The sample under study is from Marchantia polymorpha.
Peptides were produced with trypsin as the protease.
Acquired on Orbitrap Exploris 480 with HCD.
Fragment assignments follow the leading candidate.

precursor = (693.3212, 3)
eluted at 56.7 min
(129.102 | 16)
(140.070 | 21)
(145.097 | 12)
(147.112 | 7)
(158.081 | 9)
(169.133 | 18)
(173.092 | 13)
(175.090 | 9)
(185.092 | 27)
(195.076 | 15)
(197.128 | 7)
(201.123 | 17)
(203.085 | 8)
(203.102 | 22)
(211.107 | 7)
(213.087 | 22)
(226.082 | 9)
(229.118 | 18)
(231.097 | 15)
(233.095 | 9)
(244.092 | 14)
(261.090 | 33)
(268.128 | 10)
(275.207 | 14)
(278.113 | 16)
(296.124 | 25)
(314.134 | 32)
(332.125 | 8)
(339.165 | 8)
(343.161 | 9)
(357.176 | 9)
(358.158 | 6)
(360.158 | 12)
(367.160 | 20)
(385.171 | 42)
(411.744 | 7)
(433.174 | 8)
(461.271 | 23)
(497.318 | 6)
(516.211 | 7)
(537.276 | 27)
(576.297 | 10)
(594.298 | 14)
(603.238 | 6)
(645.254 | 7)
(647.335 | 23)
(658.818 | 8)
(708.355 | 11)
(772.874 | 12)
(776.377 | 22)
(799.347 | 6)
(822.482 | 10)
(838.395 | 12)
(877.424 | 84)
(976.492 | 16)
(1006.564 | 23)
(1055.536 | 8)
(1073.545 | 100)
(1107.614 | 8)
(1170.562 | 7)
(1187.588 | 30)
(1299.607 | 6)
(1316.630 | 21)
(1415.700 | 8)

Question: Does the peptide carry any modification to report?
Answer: No.

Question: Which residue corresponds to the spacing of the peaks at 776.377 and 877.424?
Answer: Gap: 101.047 | Match: threonine (T) | Residue mass: 101.048

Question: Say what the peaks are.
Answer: {"147.112": "y1 +K", "275.207": "y2 +K", "461.271": "y4 +GE", "576.297": "y5 +D", "647.335": "y6 +A", "776.377": "y7 +E", "877.424": "y8 +T", "976.492": "y9 +V", "1073.545": "y10 +P", "537.276": "y10^2+", "1187.588": "y11 +N", "594.298": "y11^2+", "1316.630": "y12 +E", "658.818": "y12^2+", "1415.700": "y13 +V", "708.355": "y13^2+", "772.874": "y14^2+ +E", "838.395": "y15^2+ +M", "231.097": "b2 +ET", "129.102": "y1-H2O", "1055.536": "y10-H2O", "1170.562": "y11-NH3", "1299.607": "y12-NH3", "213.087": "b2-H2O", "314.134": "b3-H2O", "385.171": "b4-H2O", "516.211": "b5-H2O", "645.254": "b6-H2O", "203.102": "a2", "145.097": "internal TA-CO", "169.133": "internal PV-CO", "173.092": "internal TA", "175.090": "internal AM-CO", "197.128": "internal PV", "201.123": "internal VT", "203.085": "internal AM", "211.107": "internal EV-H2O", "226.082": "internal EN-H2O", "229.118": "internal EV", "233.095": "internal ME-CO", "244.092": "internal EN", "261.090": "internal ME", "332.125": "internal AME", "343.161": "internal VEN", "358.158": "internal EVE", "360.158": "internal MEV", "433.174": "internal TAME"}

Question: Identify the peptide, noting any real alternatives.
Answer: ETTAMEVENPVTEADGEKK
Estimated confidence: 0.99

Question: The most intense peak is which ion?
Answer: m/z 1073.545 is identified as y10, representing the last 10 residues (PVTEADGEKK), charge 1+.

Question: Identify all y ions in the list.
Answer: y1, y2, y4, y5, y6, y7, y8, y9, y10, y11, y12, y13, y14 and y15.

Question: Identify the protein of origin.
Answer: Nucleolar protein 56 (AXG93_2415s1090, A0A176VUP9), residues 506 to 524.

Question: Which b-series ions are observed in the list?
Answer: b2.